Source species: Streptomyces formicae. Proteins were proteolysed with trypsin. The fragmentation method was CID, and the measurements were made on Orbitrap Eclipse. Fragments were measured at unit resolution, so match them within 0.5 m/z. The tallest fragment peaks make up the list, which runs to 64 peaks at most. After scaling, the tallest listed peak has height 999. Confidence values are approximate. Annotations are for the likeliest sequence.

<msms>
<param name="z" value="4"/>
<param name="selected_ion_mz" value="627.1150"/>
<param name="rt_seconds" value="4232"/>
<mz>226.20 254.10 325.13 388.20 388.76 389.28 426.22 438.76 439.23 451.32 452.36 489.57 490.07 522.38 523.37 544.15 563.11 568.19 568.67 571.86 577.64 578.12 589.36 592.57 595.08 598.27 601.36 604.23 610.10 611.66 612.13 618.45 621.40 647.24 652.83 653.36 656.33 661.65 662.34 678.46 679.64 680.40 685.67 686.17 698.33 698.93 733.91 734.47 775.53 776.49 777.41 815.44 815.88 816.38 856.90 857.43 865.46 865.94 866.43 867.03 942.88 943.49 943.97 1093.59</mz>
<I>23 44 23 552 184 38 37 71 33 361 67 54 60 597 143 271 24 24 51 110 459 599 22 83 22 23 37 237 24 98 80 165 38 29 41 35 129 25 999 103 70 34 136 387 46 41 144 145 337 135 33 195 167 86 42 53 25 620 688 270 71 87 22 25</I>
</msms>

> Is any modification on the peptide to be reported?
Yes, specifically a TMTpro tag on the N-terminus, a TMTpro tag on K2 and a TMTpro tag on K15.

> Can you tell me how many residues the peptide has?
The peptide has 15 residues.

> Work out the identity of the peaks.
y1 +K[TMTpro] = 451.32, y1++ = 226.20, y2 +A = 522.38, y3 +V = 621.40, y4 +G = 678.46, y5 +P = 775.53, y5++ = 388.20, y6++ +T = 438.76, y10++ = 656.33, b7++ = 698.33, b8++ +A = 733.91, b9++ +Y = 815.44, b10++ +T = 866.43, b12++ +PG = 943.49, y1 isotope = 452.36, y2 isotope = 523.37, y5 isotope = 776.49

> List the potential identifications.
[TMTpro]-DK[TMTpro]DDLSLAYTPGVAK[TMTpro] (very strong, 99%)

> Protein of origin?
NAD-dependent malic enzyme (KY5_5403, A0A291QFD9), residues 11 to 25.